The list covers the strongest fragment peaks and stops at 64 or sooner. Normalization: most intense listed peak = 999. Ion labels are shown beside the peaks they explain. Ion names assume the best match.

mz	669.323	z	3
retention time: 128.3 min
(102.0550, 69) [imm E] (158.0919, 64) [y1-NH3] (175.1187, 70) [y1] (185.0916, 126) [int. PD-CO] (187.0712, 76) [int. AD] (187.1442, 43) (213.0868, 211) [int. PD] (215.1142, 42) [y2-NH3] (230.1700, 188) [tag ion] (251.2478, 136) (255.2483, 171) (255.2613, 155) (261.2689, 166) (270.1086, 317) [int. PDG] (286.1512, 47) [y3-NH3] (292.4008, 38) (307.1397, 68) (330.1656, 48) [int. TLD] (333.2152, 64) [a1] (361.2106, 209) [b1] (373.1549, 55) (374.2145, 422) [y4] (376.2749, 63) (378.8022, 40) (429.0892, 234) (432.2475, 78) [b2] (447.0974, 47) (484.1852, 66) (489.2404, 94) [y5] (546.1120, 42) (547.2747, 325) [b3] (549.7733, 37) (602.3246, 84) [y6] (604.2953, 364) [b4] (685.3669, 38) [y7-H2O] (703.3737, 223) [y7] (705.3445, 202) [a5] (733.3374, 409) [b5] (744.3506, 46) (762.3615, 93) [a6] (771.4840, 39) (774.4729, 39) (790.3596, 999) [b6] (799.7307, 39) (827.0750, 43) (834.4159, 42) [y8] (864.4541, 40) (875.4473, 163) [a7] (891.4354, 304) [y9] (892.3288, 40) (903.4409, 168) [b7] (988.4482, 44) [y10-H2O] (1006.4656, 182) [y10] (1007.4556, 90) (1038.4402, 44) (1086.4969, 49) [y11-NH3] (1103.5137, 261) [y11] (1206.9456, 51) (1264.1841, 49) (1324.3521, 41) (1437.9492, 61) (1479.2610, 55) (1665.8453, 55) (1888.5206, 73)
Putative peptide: (tmt)-MADGEGLPDGMTLDAAGR (very high, 99%)
Chemical formula: C79[13C]4H137N22[15N]O30S2
Monoisotopic mass: 2004.9448 Da
Backbone bonds with an ion: 15 of 17
Residues the ladder does not order: A15-G17

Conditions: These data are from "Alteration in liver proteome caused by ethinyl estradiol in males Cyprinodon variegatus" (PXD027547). Species sampled: Cyprinodon variegatus. Sample details: run type: fraction series; material: liver; sex: male; TMT mix: 5 ethinyl estradiol 100 ng/L pools and 5 solvent control (DMSO) pools; time: 7 days exposure. The protein sample was treated with trypsin for digestion. Instrument of acquisition: LTQ Orbitrap Elite.